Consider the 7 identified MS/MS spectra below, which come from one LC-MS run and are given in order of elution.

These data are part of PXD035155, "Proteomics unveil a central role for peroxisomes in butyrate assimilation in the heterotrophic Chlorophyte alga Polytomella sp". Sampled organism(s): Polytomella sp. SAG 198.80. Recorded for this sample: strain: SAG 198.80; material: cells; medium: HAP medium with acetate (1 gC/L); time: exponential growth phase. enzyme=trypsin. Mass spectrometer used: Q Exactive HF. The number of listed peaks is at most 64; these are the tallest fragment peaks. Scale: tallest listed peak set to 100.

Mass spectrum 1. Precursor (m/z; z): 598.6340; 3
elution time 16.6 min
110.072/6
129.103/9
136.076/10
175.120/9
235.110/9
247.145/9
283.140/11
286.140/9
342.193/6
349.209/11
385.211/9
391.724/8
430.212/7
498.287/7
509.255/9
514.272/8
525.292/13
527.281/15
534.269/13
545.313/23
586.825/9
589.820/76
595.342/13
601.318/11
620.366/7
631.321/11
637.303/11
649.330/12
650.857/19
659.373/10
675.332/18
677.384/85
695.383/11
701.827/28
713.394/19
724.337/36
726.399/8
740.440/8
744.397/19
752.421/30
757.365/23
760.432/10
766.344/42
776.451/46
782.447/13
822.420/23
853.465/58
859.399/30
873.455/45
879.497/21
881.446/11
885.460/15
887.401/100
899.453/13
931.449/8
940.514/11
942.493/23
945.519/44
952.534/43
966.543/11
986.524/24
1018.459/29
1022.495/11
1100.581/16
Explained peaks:
* 349.209 = y3
* 620.366 = y6
* 677.384 = y7
* 776.451 = y8
* 724.337 = b8
* 887.401 = b9
* 659.373 = y7-H2O
* 129.103 = a2
* 110.072 = imm(H)
* 136.076 = imm(Y)
Candidate sequences:
1. GVQHSTGGYMVGSALTTK | probable
Matched intensity: 24%

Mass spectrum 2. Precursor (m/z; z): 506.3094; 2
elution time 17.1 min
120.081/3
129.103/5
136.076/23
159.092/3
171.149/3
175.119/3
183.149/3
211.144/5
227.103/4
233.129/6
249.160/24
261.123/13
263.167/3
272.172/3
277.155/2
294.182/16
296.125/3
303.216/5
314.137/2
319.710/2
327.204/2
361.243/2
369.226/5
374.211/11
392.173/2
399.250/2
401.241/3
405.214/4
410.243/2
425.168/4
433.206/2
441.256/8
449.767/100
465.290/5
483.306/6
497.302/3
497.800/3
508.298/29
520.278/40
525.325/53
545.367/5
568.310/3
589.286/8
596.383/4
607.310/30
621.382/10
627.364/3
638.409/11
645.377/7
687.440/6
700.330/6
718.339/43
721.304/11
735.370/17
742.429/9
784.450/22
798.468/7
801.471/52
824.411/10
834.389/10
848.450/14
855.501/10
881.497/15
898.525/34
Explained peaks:
* 175.119 = y1
* 272.172 = y2
* 525.325 = y4
* 263.167 = y4(2+)
* 638.409 = y5
* 319.710 = y5(2+)
* 801.471 = y6
* 401.241 = y6(2+)
* 898.525 = y7
* 449.767 = y7(2+)
* 211.144 = b2
* 374.211 = b3
* 508.298 = y4-NH3
* 621.382 = y5-NH3
* 784.450 = y6-NH3
* 881.497 = y7-NH3
* 441.256 = y7-NH3(2+)
* 410.243 = b7-H2O(2+)
* 183.149 = a2
* 497.302 = precursor-H2O(2+)
* 497.800 = precursor-NH3(2+)
* 233.129 = PY-CO internal
* 261.123 = PY internal
* 627.364 = PYIPR internal
* 136.076 = imm(Y)
Candidate sequences:
1. LPYIPRPR | secure
Matched intensity: 55%
Probably co-isolated: YLQSPEFK (2+, m/z 506.26): b2 277.155, y2 294.182, b3 405.214, y4 520.278, y5 607.310, b6 718.339, y6 735.370, y7 848.450

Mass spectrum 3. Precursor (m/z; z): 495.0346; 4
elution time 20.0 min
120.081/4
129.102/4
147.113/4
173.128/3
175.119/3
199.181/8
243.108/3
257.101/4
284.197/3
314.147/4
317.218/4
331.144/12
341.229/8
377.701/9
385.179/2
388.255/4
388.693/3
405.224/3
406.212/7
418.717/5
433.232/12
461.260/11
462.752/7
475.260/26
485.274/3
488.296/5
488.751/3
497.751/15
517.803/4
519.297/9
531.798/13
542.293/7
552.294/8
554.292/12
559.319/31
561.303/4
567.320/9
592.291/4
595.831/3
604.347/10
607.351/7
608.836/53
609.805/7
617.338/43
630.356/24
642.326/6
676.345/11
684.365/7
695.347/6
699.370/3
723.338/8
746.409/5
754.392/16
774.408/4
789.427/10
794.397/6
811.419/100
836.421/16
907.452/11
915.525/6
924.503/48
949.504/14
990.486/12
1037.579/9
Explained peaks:
* 147.113 = y1
* 317.218 = y3
* 388.255 = y4
* 559.319 = y6
* 630.356 = y7
* 915.525 = y10
* 949.504 = b9
* 475.260 = b9(2+)
* 531.798 = b10(2+)
* 567.320 = b11(2+)
* 129.102 = y1-H2O
* 485.274 = y5-NH3
* 542.293 = y6-NH3
* 608.836 = b12-H2O(2+)
* 199.181 = a2
* 243.108 = AGN internal
* 314.147 = AGNA internal
Candidate sequences:
1. LLAEKGEAHLATLAGNAAVK | probable
Matched intensity: 30%

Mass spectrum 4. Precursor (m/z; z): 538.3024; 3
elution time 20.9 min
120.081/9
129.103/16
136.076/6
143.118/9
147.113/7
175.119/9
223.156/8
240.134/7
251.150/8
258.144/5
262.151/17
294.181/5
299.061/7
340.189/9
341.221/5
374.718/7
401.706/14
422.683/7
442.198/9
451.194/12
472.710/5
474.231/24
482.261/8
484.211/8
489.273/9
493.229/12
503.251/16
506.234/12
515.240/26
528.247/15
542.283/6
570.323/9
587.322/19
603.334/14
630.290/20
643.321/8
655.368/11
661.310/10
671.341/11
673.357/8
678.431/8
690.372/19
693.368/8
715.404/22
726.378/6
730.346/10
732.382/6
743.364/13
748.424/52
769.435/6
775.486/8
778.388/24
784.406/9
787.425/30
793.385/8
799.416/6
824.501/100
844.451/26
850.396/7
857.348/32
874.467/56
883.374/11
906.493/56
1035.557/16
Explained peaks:
* 175.119 = y1
* 262.151 = y2
* 474.231 = y4
* 587.322 = y5
* 715.404 = y6
* 844.451 = y7
* 693.368 = y12(2+)
* 769.435 = b7
Candidate sequences:
1. KVLEDALEKLPDSR | probable
Matched intensity: 14%

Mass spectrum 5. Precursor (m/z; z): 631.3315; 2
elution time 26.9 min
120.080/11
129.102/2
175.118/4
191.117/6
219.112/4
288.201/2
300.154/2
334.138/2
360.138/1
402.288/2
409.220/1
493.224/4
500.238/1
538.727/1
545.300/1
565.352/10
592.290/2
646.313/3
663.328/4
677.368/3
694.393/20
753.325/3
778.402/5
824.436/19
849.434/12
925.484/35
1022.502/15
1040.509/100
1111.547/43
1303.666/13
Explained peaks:
* 493.224 = y5
* 592.290 = y6
* 663.328 = y7
* 849.434 = y9
* 300.154 = b3
* 129.102 = y1-H2O
Candidate sequences:
1. DALLSVAVSSDGK | probable
Matched intensity: 8%

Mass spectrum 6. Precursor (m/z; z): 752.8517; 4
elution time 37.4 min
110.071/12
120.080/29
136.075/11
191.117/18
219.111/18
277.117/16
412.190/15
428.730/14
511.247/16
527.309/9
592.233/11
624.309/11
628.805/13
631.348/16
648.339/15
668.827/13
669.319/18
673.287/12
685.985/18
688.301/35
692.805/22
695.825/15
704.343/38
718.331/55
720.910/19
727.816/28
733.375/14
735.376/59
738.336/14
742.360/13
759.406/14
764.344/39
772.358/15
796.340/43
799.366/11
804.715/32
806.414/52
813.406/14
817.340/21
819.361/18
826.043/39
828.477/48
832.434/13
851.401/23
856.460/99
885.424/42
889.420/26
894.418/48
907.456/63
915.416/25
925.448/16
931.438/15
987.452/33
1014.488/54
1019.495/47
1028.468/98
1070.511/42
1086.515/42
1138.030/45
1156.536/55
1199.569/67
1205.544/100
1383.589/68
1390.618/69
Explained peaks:
* 688.301 = y5
* 817.340 = y6
* 1383.589 = y10
* 727.816 = y11(2+)
* 796.340 = y12(2+)
* 826.043 = y20(3+)
* 219.111 = b2
* 1205.544 = b12
* 813.406 = b16(2+)
* 624.309 = y5-CH4SO
* 1156.536 = y9-CH4SO
* 1390.618 = y11-CH4SO
* 764.344 = y12-CH4SO(2+)
* 191.117 = a2
* 110.071 = imm(H)
* 120.080 = imm(F)
* 136.075 = imm(Y)
Candidate sequences:
1. FAASGVHGLSYDVLHAYFQQEHEM[+15.9949]QK | probable
Matched intensity: 30%

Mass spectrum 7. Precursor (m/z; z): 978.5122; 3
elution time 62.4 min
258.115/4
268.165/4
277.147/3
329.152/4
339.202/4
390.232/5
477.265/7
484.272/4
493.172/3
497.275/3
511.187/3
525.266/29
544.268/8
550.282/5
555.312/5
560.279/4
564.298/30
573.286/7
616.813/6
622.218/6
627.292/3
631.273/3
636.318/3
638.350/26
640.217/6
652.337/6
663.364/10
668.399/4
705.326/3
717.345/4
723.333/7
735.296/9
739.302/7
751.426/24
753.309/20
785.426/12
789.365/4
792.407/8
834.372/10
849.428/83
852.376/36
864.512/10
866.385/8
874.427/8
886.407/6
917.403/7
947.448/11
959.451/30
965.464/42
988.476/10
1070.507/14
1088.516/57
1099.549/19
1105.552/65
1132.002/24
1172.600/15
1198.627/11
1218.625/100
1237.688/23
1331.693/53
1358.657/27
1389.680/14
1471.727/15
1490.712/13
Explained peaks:
* 390.232 = y4
* 477.265 = y5
* 564.298 = y6
* 663.364 = y7
* 792.407 = y8
* 849.428 = y9
* 1105.552 = y11
* 1218.625 = y12
* 1331.693 = y13
* 560.279 = b5
* 723.333 = b6
* 852.376 = b7
* 965.464 = b8
* 1088.516 = y11-NH3
* 544.268 = y11-H2O(2+)
* 705.326 = b6-H2O
* 834.372 = b7-H2O
* 947.448 = b8-H2O
* 1471.727 = b14-H2O
* 268.165 = PVA internal
* 339.202 = PVAA internal
* 511.187 = SEMY internal
* 525.266 = PVAAGE internal
Candidate sequences:
1. IVSEMYEIPVAAGEILIQQGEVSSAATK | probable
Matched intensity: 59%